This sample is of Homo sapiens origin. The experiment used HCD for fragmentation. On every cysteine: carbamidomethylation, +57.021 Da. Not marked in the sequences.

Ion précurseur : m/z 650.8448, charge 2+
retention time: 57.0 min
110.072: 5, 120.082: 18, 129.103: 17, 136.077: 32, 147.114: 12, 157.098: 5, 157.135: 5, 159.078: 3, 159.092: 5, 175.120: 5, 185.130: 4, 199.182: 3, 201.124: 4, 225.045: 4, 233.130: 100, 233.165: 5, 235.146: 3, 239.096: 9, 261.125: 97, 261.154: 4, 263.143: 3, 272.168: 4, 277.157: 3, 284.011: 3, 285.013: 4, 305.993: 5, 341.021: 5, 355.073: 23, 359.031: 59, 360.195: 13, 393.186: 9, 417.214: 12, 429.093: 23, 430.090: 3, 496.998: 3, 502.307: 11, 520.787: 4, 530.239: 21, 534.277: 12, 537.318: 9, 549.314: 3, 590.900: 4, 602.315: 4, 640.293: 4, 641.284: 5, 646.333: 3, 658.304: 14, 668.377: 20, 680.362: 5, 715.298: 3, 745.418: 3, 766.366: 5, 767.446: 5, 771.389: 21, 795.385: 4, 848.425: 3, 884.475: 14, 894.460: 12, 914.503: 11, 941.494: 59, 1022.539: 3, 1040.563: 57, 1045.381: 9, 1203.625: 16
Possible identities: {"PYVGLLQHMDK": 0.99}
Modified residues: none
Precursor mass error: +8.1 ppm
Matched intensity: 62%
Bonds covered: 9 of 10
Measured neutral mass: 1299.675 Da
Residues whose order the peaks leave open: M9-D10
Peak identities: 233.130 is a2; 261.125 is b2; 941.494 is y8; 1040.563 is y9; 136.077 is Imm-Y; 771.389 is y6; 530.239 is y4; 129.103 is y1-H2O; 1203.625 is y10; 884.475 is y7; 658.304 is y5; 360.195 is b3; 147.114 is y1; 417.214 is b4; 393.186 is y3; 110.072 is Imm-H; 157.098 is int(VG); 641.284 is y5-NH3; 520.787 is y9²⁺; 640.293 is y5-H2O; 602.315 is y10²⁺; 1022.539 is y9-H2O; 235.146 is int(YV-CO); 263.143 is int(YV)